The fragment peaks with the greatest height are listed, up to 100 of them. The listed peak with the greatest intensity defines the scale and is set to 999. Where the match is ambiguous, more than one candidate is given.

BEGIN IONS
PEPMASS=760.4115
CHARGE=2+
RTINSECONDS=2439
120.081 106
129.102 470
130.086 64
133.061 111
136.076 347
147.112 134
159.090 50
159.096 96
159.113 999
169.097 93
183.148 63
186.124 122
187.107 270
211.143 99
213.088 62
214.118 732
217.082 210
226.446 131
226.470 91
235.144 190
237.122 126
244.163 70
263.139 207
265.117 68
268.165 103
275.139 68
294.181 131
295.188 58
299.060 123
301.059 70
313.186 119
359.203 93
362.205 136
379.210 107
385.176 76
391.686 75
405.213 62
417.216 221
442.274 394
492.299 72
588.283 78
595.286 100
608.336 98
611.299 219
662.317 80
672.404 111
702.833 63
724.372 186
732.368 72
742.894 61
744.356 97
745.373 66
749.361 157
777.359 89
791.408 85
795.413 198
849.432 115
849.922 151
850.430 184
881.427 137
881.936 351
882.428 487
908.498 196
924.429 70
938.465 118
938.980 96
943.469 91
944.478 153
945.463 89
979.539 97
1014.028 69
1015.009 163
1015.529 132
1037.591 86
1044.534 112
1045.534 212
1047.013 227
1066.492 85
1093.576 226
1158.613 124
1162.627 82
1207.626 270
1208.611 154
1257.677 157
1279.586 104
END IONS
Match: VNVNGGAIAIGHPIGM
Probability: 90%
Theoretical neutral mass: 1518.7977 Da; Peptide ends: one end was not made by the enzyme; Order not fixed by the main ion series: V1-N2, G11-H12, P13-M16
Peak annotations:
| m/z | ion |
|---|---|
| 214.118 | b2 |
| 1207.626 | y13 |
| 1093.576 | y12 |
| 417.216 | y4 |
| 611.299 | y6 |
| 795.413 | y8 |
| 908.498 | y9 |
| 724.372 | y7 |
| 186.124 | a2 |
| 313.186 | b3 |
| 379.210 | int AIGH |
| 268.165 | int PIG |
| 595.286 | b7-NH3 |
| 979.539 | y10 |

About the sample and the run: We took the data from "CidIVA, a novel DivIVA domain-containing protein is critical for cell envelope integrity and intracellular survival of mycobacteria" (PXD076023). The study examines the function of DivIVA-domain proteins of Mycobacterium smegmatis, here the interaction partners of Msm5083 in lipid biogenesis. Anti-FLAG immunoprecipitates from a strain expressing 3XFLAG-tagged Msm5083 and from a control strain carrying the empty 3XFLAG vector, both grown 12 h, were compared in four biological replicates each. Proteolysis was carried out with trypsin. Precursors were fragmented using HCD; instrument: orbitrap.